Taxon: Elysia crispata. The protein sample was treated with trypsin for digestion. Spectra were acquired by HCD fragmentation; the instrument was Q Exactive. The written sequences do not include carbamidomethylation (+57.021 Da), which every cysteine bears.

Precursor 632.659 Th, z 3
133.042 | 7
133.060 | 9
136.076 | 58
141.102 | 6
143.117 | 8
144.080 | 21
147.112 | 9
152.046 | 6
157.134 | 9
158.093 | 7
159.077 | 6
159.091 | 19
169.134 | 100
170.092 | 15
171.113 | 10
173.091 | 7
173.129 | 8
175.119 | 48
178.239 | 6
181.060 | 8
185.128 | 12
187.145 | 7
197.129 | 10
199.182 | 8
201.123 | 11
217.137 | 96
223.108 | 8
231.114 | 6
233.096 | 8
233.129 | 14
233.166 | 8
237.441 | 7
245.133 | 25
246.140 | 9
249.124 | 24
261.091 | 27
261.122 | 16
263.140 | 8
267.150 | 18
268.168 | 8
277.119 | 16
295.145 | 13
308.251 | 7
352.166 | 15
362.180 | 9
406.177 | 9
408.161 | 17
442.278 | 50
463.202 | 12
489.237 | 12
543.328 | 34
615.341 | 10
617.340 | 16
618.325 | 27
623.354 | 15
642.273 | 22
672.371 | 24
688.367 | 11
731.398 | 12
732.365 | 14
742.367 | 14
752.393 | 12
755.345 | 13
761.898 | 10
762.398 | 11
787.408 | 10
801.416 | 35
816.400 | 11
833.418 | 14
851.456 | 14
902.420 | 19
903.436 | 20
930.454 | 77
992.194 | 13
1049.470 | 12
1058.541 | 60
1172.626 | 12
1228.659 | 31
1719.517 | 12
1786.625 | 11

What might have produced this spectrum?
IMEFFGLKEEETPAVR
Conf.: 99%

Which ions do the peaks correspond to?
a2: 217.137
y8: 930.454
y9: 1058.541
y4: 442.278
y1: 175.119
y7: 801.416
y5: 543.328
y11: 1228.659
b2: 245.133
y6: 672.371
int MEF: 408.161
int FFG: 352.166
y12++: 688.367
y13++ 13C: 762.398
y13++: 761.898
int PAV: 268.168
y1-NH3: 158.093

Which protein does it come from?
Protein disulfide-isomerase (RRG08_033100, A0AAE1BBT3), residues 297 to 312.